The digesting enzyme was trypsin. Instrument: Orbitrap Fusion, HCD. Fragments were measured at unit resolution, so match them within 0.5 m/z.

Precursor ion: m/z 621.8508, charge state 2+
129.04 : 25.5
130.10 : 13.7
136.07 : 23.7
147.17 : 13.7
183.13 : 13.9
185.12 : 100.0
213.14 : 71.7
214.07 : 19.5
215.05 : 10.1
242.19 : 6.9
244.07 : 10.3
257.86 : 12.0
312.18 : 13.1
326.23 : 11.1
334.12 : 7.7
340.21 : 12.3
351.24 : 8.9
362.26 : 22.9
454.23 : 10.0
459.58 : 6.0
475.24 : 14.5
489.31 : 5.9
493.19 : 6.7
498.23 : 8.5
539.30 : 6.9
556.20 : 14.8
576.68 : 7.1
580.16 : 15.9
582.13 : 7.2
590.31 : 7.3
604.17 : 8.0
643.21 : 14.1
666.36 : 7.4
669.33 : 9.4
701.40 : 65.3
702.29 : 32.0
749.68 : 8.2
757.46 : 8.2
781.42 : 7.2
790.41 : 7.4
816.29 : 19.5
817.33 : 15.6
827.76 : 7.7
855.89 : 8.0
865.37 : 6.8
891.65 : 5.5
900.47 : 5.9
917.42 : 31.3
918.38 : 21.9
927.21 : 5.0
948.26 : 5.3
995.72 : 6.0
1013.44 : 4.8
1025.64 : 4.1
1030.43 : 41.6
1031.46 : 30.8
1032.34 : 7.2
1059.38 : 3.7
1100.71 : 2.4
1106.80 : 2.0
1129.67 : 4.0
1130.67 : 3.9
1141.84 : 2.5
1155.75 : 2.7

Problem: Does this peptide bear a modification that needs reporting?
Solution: Nope.

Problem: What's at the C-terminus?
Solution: That is lysine (K).

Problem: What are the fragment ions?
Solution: 147.17 y1, 362.26 y3, 475.24 y4, 604.17 y5, 701.40 y6, 351.24 y6²⁺, 816.29 y7, 917.42 y8, 1030.43 y9, 1129.67 y10, 213.14 b2, 326.23 b3, 129.04 y1-H2O, 900.47 y8-NH3, 1013.44 y9-NH3, 185.12 a2, 702.29 y6 13C, 918.38 y8 13C, 1031.46 y9 13C

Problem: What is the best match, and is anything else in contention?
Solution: IVLTDPEINTK (0.99)

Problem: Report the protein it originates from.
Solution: Nuclear migration protein nudC (XELAEV_18015072mg, A0A974HVR8), residues 297 to 307 (not unique: other genes encoding it, 1).

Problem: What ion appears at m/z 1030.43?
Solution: Ion y9 is the peak at m/z 1030.43: the last 9 residues (LTDPEINTK), charge 1+.

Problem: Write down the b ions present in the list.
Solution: b2 and b3.